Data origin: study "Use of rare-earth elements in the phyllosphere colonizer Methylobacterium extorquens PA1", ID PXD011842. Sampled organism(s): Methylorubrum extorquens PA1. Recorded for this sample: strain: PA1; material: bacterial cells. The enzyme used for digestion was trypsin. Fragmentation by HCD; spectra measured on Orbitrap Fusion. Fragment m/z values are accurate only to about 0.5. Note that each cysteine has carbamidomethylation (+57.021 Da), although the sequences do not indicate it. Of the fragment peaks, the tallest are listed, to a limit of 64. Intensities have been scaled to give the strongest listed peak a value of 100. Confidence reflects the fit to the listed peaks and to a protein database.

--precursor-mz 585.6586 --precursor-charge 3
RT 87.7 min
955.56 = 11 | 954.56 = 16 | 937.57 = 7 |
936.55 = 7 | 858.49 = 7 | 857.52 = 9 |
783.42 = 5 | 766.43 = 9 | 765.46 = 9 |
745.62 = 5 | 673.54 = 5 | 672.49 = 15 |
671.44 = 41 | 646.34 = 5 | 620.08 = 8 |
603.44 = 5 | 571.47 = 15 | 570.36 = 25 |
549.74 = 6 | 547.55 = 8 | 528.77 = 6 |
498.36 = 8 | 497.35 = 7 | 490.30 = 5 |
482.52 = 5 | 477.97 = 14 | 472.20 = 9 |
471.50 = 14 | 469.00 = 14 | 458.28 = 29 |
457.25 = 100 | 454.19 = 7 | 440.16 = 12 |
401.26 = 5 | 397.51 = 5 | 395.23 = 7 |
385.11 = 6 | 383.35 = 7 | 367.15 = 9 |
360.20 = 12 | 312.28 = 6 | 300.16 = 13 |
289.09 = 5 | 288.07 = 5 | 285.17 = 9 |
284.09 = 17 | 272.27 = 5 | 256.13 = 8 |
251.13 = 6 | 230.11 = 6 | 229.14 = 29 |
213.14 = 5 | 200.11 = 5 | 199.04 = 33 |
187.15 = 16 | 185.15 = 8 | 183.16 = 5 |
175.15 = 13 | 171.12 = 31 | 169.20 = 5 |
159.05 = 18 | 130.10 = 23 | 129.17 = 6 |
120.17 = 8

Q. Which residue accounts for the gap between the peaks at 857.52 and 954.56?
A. The match is proline (P): gap 97.04, residue mass 97.05.

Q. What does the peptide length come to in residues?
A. Length: 15 residues.

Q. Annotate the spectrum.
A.
y1 +R: 175.15
y3 +AN: 360.20
y4 +P: 457.25
y4++: 229.14
y5 +L: 570.36
y6 +T: 671.44
y7 +W: 857.52
y8 +P: 954.56
y8++: 477.97
b2 +VV: 199.04
b3 +I: 312.28
b4 +W: 498.36
b7++ +TTT: 401.26
y8-H2O: 936.55
y8-H2O++: 469.00
a2: 171.12
imm W: 159.05
y4 isotope: 458.28
y6 isotope: 672.49
y8 isotope: 955.56

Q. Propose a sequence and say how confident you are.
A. VVIWTTTPWTLPANR
Confidence in the match: confident

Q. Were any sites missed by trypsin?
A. No, none.